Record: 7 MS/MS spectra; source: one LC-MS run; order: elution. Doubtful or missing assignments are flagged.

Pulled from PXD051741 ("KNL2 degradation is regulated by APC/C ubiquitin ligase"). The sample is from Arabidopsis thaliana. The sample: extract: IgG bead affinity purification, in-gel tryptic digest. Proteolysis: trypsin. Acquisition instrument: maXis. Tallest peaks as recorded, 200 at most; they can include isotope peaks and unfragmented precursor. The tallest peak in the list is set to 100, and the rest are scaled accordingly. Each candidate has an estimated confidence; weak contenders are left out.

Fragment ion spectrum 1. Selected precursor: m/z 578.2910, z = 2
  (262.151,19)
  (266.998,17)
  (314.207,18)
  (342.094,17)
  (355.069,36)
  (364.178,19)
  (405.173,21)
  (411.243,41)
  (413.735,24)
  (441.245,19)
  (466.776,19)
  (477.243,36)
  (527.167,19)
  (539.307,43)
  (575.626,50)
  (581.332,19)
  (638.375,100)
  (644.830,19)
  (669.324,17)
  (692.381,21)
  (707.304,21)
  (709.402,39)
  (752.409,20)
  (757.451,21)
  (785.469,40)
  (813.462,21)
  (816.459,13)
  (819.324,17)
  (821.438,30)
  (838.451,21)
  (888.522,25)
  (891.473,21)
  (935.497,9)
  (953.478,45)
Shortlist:
* TTDEAVQHVR, probability 99%
Molecular formula: C47H78N16O18; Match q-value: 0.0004; Neutral mass: 1154.567 Da
Assigned peaks: 411.243 y3, 539.307 y4, 638.375 y5, 709.402 y6, 838.451 y7, 953.478 y8, 477.243 y8^2+, 692.381 y6-17, 821.438 y7-17

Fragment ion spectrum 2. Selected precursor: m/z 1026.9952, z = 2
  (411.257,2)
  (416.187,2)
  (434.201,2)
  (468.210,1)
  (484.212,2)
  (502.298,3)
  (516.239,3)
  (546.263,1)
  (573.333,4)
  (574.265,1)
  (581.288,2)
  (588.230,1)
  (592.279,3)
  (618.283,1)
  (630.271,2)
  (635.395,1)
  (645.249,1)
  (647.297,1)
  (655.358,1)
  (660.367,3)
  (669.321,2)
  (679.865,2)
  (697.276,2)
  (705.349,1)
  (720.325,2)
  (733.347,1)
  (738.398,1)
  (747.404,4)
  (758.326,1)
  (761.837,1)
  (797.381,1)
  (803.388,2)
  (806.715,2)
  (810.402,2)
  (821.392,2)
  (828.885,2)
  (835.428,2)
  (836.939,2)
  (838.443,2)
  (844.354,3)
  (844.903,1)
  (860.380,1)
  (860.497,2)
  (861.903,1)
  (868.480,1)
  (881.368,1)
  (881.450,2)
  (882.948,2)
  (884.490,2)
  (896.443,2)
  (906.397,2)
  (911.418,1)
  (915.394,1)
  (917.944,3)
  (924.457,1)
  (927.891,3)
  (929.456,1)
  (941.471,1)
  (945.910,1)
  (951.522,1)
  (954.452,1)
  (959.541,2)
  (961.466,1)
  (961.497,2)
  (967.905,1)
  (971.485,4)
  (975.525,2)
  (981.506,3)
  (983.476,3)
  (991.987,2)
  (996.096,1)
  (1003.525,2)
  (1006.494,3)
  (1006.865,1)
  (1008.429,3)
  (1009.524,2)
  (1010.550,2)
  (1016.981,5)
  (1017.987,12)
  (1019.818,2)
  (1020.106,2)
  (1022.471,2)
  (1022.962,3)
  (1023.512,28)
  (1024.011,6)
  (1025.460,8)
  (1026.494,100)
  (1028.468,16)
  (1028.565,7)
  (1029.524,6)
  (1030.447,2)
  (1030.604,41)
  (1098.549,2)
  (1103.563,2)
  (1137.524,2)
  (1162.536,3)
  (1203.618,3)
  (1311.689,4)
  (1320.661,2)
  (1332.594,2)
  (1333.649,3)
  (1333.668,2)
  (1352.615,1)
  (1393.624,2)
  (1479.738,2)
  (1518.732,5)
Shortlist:
* AFGSATGQTEQDLSSANQLK, probability 99%
Molecular formula: C85H137N25O34; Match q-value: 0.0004; Neutral mass: 2051.976 Da
Assigned peaks: 502.298 y4, 573.333 y5, 660.367 y6, 747.404 y7, 860.497 y8, 975.525 y9, 1103.563 y10, 1333.668 y12, 1518.732 y14, 810.402 y15^2+, 917.944 y18^2+, 434.201 b5, 592.279 b7, 720.325 b8, 821.392 b9, 1393.624 b14, 416.187 b5-18, 574.265 b7-18, 1017.987 precursor-18^2+

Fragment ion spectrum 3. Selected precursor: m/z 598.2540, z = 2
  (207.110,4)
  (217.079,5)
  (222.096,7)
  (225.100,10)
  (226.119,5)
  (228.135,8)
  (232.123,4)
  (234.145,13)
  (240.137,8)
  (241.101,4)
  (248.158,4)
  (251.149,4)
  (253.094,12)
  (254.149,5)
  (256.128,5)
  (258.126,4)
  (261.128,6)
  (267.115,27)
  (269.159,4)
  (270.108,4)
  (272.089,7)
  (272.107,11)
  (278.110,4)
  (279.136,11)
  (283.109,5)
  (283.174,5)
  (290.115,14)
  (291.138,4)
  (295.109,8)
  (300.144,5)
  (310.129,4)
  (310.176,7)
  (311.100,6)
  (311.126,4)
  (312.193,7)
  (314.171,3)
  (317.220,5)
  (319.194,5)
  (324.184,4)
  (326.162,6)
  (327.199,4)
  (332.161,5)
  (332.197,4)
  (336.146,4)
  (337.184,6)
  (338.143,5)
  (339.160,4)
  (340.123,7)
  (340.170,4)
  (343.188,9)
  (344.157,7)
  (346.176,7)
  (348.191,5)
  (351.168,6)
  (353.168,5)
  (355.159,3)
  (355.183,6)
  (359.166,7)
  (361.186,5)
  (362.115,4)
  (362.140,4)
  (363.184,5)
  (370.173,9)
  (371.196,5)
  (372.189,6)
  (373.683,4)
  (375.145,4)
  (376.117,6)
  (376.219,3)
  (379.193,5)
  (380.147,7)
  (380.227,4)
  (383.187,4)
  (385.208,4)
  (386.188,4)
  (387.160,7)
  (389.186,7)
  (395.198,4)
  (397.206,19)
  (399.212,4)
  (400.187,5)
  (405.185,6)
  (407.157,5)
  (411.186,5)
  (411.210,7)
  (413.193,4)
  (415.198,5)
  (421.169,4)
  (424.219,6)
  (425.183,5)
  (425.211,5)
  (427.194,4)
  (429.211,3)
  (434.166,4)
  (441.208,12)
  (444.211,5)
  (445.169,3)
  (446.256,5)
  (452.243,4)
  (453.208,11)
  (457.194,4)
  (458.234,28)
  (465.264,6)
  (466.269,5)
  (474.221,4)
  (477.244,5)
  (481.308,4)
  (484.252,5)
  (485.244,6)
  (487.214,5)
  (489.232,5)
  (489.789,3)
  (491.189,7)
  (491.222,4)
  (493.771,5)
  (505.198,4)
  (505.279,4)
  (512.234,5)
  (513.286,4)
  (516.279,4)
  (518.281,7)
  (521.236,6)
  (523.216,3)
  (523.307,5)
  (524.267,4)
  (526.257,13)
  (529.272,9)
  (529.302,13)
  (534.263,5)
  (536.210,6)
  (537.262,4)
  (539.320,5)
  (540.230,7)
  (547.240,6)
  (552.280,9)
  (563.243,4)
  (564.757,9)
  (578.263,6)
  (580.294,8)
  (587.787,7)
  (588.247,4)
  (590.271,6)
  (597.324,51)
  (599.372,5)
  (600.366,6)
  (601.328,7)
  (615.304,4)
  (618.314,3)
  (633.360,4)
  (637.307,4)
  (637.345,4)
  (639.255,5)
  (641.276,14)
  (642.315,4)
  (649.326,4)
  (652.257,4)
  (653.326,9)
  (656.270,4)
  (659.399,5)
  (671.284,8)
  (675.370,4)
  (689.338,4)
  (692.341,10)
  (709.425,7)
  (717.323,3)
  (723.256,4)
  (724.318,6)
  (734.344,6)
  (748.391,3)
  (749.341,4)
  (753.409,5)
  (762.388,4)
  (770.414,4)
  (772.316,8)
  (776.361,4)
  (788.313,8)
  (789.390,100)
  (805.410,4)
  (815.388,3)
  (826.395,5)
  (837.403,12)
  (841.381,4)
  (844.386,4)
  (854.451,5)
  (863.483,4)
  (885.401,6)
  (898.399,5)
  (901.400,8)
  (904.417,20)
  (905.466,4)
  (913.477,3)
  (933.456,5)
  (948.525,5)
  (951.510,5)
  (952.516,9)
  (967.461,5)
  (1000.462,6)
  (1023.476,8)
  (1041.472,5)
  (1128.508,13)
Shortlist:
* MYIM[Oxidation]DEYSK, probability 55%
* M[Oxidation]YIMDEYSK, probability 30%
Neutral mass: 1194.493 Da
Assigned peaks (best match): 234.145 y2, 397.206 y3, 526.257 y4, 641.276 y5, 788.313 y6, 901.400 y7, 295.109 b2, 379.193 y3-18, 724.318 y6-64, 837.403 y7-64, 1000.462 y8-64, 652.257 b5-18, 267.115 a2

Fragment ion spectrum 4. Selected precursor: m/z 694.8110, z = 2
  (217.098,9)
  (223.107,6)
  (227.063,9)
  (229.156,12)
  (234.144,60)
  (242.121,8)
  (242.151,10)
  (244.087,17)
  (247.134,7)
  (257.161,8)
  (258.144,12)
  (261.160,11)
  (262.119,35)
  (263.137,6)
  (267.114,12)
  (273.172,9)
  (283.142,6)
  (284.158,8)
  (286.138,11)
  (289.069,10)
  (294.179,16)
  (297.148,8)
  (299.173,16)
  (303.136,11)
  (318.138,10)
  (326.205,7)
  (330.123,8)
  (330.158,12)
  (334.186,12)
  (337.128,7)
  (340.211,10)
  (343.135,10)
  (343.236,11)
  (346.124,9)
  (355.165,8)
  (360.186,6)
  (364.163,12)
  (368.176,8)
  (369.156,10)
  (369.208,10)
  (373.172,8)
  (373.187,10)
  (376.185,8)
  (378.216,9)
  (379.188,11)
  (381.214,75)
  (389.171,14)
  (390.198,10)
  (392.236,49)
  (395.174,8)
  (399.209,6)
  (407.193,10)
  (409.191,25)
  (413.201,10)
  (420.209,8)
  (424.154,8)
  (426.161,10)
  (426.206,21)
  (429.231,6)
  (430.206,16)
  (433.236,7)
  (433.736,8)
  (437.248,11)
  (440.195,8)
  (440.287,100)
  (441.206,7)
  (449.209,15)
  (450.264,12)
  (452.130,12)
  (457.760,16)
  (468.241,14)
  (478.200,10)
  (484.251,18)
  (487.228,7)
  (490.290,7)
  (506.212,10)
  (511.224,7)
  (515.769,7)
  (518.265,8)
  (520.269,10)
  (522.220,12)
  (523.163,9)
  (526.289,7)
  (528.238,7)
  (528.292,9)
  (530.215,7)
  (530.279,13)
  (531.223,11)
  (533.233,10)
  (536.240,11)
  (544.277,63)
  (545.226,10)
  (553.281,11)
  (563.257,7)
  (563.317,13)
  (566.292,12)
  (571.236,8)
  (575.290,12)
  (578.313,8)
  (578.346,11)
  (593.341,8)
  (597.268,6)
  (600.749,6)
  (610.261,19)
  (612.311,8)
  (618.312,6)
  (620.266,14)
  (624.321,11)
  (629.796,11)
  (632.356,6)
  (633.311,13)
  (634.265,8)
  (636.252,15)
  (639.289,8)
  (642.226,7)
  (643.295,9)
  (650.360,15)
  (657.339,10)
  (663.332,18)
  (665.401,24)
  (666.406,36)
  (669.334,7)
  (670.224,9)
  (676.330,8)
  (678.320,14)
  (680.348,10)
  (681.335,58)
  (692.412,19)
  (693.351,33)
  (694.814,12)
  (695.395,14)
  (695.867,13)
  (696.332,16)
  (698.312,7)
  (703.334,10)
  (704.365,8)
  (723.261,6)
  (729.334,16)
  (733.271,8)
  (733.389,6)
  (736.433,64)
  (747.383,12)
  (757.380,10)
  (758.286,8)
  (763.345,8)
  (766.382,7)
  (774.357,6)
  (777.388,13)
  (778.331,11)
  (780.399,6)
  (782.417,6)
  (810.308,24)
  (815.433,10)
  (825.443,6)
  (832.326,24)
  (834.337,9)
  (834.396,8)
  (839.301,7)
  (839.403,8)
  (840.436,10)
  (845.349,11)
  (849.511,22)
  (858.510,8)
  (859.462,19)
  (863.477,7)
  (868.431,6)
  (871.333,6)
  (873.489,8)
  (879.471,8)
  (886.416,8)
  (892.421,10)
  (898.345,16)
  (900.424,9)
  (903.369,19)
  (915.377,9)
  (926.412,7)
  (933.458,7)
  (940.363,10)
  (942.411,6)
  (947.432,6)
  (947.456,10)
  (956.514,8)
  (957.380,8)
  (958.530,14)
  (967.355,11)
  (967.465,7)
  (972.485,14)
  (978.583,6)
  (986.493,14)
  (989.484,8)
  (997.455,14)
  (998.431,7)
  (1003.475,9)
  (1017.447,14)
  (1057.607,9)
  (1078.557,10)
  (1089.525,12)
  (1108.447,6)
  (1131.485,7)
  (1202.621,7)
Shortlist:
* GLSDLAC[Trioxidation]HYFSK, probability 90%
Molecular formula: C60H89N15O21S; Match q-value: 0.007; Neutral mass: 1387.607 Da
Assigned peaks: 234.144 y2, 381.214 y3, 544.277 y4, 681.335 y5, 832.326 y6, 903.369 y7, 1131.485 y9, 258.144 b3, 373.172 b4, 845.349 b8, 663.332 y5-18, 998.431 y8-18, 600.749 y10-18^2+, 355.165 b4-18, 468.241 b5-18, 694.814 precursor^2+, 429.231 internal-LSDL, 523.163 internal-AC[Trioxidation]HY

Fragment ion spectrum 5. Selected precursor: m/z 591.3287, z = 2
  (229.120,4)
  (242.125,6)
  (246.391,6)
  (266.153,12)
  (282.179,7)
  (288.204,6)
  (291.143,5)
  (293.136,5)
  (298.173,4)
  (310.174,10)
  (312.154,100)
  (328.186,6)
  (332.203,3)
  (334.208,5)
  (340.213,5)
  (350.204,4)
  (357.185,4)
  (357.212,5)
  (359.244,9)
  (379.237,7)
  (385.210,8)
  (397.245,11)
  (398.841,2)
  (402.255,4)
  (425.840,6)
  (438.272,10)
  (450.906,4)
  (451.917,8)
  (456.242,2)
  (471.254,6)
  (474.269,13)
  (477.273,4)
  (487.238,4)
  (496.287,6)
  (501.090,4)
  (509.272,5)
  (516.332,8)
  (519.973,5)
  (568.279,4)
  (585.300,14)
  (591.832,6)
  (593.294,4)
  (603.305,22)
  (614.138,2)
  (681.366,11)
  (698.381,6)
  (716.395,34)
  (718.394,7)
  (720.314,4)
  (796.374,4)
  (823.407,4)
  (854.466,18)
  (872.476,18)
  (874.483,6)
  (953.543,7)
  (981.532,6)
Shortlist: no peptide assigned
Neutral mass: 1180.643 Da

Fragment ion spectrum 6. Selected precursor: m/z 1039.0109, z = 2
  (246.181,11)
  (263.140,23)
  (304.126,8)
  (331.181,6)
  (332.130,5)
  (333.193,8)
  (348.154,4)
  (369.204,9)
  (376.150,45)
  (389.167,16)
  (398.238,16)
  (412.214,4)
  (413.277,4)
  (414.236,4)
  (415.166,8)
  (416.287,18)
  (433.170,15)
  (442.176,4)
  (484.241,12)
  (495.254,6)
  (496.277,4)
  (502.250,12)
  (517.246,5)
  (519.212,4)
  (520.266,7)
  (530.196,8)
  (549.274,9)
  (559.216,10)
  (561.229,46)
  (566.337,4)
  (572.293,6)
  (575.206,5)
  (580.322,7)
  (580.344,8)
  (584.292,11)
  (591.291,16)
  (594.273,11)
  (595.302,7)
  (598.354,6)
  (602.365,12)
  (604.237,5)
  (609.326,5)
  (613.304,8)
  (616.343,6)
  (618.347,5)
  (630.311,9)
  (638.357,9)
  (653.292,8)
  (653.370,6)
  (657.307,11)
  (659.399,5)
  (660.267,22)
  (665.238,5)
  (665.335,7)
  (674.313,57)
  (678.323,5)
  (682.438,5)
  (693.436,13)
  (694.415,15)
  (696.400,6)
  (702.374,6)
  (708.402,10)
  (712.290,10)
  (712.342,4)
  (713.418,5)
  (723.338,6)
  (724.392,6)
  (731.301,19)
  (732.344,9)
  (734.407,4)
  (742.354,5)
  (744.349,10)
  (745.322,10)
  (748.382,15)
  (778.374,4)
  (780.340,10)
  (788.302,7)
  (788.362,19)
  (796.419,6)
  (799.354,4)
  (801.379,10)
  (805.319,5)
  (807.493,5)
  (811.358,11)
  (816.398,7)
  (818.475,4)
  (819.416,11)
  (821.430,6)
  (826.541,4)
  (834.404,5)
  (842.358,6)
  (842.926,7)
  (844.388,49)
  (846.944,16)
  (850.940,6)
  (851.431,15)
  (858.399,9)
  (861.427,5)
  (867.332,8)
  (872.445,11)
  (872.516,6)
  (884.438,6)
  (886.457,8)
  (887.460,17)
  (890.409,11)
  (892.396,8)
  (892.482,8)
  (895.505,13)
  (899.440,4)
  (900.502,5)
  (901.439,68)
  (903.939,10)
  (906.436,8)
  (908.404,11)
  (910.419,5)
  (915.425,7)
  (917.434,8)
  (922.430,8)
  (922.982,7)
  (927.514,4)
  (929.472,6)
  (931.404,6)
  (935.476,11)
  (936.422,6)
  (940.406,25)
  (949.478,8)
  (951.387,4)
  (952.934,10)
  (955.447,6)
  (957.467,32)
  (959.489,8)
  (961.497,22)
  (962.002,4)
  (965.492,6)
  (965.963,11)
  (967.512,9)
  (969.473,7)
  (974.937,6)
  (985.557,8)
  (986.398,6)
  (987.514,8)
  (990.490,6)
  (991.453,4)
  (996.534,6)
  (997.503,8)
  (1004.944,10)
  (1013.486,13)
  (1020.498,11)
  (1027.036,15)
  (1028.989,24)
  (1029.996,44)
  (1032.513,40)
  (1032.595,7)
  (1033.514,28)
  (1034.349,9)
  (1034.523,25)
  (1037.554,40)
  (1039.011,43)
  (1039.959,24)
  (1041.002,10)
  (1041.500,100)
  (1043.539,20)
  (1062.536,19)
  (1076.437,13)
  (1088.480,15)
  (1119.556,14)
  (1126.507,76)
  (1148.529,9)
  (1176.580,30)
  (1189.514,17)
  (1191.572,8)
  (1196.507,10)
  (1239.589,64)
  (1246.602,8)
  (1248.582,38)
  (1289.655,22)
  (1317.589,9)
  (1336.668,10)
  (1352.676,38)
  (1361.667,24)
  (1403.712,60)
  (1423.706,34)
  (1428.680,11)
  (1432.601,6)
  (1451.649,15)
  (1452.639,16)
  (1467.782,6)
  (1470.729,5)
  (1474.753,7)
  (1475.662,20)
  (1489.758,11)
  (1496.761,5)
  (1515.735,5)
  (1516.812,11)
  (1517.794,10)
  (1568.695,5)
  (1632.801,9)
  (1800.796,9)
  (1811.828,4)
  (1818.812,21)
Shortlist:
* [Acetyl]-DFAGQINLNTNNMWGIVK, probability 90%
Molecular formula: C92H141N25O28S; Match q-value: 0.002; Neutral mass: 2076.007 Da
Assigned peaks: 246.181 y2, 416.287 y4, 602.365 y5, 961.497 y8, 1062.536 y9, 1176.580 y10, 1289.655 y11, 1403.712 y12, 1516.812 y13, 851.431 y15^2+, 376.150 b3, 433.170 b4, 561.229 b5, 674.313 b6, 788.362 b7, 901.439 b8, 1475.662 b13, 842.926 y15-17^2+, 415.166 b4-18, 348.154 a3, 1029.996 precursor-18^2+, 1039.011 precursor^2+

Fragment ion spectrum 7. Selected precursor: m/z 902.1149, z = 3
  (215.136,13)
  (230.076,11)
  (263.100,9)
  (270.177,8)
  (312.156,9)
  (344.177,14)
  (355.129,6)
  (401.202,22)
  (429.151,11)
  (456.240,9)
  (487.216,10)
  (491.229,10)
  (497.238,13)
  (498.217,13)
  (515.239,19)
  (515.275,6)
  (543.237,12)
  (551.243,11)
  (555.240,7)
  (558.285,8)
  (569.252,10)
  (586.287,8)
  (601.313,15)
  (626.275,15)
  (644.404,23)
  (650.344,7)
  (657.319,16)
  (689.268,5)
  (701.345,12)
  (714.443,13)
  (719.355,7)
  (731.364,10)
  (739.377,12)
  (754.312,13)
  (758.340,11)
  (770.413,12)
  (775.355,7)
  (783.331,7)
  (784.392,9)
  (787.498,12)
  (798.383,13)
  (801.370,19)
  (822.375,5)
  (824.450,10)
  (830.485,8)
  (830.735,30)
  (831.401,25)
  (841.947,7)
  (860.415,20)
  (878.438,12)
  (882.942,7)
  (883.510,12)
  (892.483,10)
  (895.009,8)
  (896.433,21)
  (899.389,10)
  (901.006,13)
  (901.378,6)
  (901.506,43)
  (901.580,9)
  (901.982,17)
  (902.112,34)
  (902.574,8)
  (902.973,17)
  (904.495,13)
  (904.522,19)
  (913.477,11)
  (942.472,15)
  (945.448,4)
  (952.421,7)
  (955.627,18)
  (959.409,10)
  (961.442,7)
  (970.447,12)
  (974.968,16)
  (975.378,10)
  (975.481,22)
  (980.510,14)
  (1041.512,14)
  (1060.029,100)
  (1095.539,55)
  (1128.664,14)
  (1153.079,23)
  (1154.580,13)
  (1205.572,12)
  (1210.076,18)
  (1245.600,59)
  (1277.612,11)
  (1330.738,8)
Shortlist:
* TLADNAGLNAMEIIAALYTGHGSGN[Deamidated]TK, probability 70%
* anything else, probability 30%
Neutral mass: 2703.323 Da
Assigned peaks: 758.340 y8, 1277.612 y13, 974.968 y19^2+, 1060.029 y21^2+, 1095.539 y22^2+, 1210.076 y24^2+, 1245.600 y25^2+, 830.735 y25^3+, 215.136 b2, 401.202 b4, 515.239 b5, 586.287 b6, 497.238 b5-18, 498.217 b5-17, 569.252 b6-17, 626.275 b7-17, 558.285 a6, 896.433 precursor-17^3+, 902.112 precursor^3+